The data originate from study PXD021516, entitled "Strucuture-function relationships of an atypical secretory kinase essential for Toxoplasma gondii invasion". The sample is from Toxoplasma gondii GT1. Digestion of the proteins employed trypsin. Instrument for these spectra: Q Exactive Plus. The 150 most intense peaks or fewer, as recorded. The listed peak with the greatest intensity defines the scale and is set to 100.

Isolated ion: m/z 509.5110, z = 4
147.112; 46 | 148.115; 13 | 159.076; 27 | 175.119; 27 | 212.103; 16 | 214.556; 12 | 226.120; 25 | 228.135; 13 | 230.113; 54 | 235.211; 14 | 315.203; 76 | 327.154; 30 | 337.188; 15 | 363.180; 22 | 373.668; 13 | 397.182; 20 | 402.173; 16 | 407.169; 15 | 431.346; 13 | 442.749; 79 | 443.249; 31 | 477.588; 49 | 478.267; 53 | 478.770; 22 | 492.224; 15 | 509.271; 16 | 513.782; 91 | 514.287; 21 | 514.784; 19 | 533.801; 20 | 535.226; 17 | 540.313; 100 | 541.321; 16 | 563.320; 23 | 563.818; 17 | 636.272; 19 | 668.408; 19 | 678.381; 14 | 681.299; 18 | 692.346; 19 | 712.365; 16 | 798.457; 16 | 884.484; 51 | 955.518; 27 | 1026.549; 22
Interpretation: ETHGQGATGAVAASEKPQPAK (highly likely, 90%)
Formula: C85H139N27O31
Theoretical neutral mass: 2034.0130 Da
Precursor mass error: +0.9 ppm
Bond coverage: 9 of 20
Protein: Putative Superkiller viralicidic activity 2 family 2 (TGGT1_213770, S7UNI4)
Location: 834-854
Organism: Toxoplasma gondii
Stretches of unproven order: E1-A7, T8-A10, S14-E15, P17-Q18, P19-A20
Peak assignments: y1 147.112, y1 iso1 148.115, int TG 159.076, int GAT-H2O 212.103, int PQ 226.120, int GAV 228.135, int GAT 230.113, y3 315.203, b4-H2O 407.169, y8++ 442.749, y8++ iso1 443.249, y9++ 478.267, y9++ iso1 478.770, y10++ 513.782, y10++ iso1 514.287, y10++ iso2 514.784, b5-H2O 535.226, y5 540.313, y5 iso1 541.321, y11++ 563.320, y11++ iso1 563.818, y6 668.408, b7 681.299, y8 884.484, y9 955.518, y10 1026.549